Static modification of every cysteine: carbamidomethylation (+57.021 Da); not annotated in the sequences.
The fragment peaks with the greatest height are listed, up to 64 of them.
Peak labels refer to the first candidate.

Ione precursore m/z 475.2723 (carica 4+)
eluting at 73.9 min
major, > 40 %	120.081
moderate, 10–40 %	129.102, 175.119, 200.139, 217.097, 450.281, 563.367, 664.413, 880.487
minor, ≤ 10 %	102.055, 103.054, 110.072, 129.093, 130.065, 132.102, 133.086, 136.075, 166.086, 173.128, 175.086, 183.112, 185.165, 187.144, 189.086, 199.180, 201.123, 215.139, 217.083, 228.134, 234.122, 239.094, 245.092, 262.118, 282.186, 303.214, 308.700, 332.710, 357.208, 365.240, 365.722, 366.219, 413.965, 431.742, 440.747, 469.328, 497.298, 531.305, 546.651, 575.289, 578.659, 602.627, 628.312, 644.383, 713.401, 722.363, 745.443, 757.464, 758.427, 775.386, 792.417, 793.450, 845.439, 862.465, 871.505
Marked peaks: 175.119 -> y1 | 303.214 -> y2 | 450.281 -> y3 | 563.367 -> y4 | 282.186 -> y4²⁺ | 664.413 -> y5 | 332.710 -> y5²⁺ | 793.450 -> y6 | 880.487 -> y7 | 440.747 -> y7²⁺ | 745.443 -> y12²⁺ | 262.118 -> b2 | 792.417 -> b6 | 431.742 -> y7-H2O²⁺ | 245.092 -> b2-NH3 | 775.386 -> b6-NH3 | 234.122 -> a2 | 173.128 -> int. LS-CO | 183.112 -> int. LS-H2O | 187.144 -> int. TI-CO | 189.086 -> int. SE-CO | 200.139 -> int. NL-CO | 201.123 -> int. LS | 215.139 -> int. TI | 217.083 -> int. SE | 228.134 -> int. NL | 531.305 -> int. NFIR | 102.055 -> E immonium | 120.081 -> F immonium
Putative peptide: FNFIRNLLSETIFKR (confidence 99%)
Modified residues: none | Molecular formula: C89H140N24O22 | Matched intensity: 68% | Backbone bonds with an ion: 10 of 14 | Protein match: A-kinase anchor protein 3 (AKAP3, O75969) | Residues: 595-609 | Order not shown by the fragments: F1-N2, I4-N6

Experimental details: The sample was sourced from Homo sapiens. Sample details: material: ejaculated spermatozoa. Fragmentation = HCD.